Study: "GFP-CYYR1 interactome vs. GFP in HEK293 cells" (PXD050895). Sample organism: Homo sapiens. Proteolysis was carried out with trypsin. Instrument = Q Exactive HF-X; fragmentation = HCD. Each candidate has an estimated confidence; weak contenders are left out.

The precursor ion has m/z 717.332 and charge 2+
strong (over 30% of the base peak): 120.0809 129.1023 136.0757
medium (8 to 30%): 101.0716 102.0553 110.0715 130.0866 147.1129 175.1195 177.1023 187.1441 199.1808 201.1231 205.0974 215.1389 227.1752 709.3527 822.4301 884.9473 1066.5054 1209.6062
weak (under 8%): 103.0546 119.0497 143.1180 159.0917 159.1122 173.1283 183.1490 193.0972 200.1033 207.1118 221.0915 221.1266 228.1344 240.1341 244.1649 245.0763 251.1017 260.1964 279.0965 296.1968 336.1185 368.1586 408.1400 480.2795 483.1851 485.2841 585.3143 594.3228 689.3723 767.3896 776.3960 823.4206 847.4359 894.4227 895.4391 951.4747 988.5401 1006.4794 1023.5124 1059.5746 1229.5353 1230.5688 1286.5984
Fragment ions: {"147.1129": "y1 +K", "260.1964": "y2 +L", "480.2795": "y4 +GY", "594.3228": "y5 +N", "709.3527": "y6 +D", "822.4301": "y7 +I", "951.4747": "y8 +E", "1066.5054": "y9 +D", "1286.5984": "y11 +GY", "205.0974": "b2 +FG", "368.1586": "b3 +Y", "483.1851": "b4 +D", "129.1023": "y1-H2O", "130.0866": "y1-NH3", "177.1023": "a2", "193.0972": "int. GY-CO", "221.0915": "int. GY", "245.0763": "int. DE", "251.1017": "int. YD-CO", "279.0965": "int. YD", "336.1185": "int. GYD", "408.1400": "int. YDE", "102.0553": "E immonium", "120.0809": "F immonium", "136.0757": "Y immonium"}
Candidate: FGYDEIDNGYLK - 99%
Calculated monoisotopic mass: 1432.6511 Da
Bond coverage: 10 of 11
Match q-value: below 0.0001
Protein: Peroxisomal acyl-coenzyme A oxidase 1 (ACOX1, Q15067)
Residues: 230-241
Species: Homo sapiens